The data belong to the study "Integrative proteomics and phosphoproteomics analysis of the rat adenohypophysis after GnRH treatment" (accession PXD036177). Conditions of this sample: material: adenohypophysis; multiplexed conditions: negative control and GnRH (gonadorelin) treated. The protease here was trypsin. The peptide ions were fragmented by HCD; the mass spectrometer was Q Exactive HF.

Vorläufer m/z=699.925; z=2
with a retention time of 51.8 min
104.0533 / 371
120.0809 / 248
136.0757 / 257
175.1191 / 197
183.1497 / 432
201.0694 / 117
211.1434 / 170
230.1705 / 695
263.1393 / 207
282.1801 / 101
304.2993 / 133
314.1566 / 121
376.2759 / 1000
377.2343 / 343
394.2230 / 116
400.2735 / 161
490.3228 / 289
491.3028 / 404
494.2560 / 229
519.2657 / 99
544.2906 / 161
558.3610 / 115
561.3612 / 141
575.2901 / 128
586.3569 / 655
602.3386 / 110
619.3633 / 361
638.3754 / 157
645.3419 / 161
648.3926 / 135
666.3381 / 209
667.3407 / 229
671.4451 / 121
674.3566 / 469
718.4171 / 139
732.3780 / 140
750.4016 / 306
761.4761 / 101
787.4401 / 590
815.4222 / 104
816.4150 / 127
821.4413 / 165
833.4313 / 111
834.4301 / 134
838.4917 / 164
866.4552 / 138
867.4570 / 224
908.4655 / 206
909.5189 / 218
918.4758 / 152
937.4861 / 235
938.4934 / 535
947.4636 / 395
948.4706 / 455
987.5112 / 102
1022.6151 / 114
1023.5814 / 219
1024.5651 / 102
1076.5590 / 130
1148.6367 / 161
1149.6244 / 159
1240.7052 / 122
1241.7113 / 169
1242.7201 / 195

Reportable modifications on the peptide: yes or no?
Yes. The peptide carries the following: a TMT 6/10/11-plex tag on the N-terminus and a TMT 6/10/11-plex tag on K8.

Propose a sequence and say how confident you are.
- [TMT6plex]-FLASIFDK[TMT6plex], probability 0.99

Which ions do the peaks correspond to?
y1: 376.2759
y2: 491.3028
y3: 638.3754
y5: 838.4917
y6: 909.5189
y7: 1022.6151
b1: 377.2343
b2: 490.3228
b3: 561.3612
b4: 648.3926
b5: 761.4761
b7: 1023.5814
Imm-F: 120.0809
intact tag: 230.1705

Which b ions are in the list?
b1, b2, b3, b4, b5 and b7.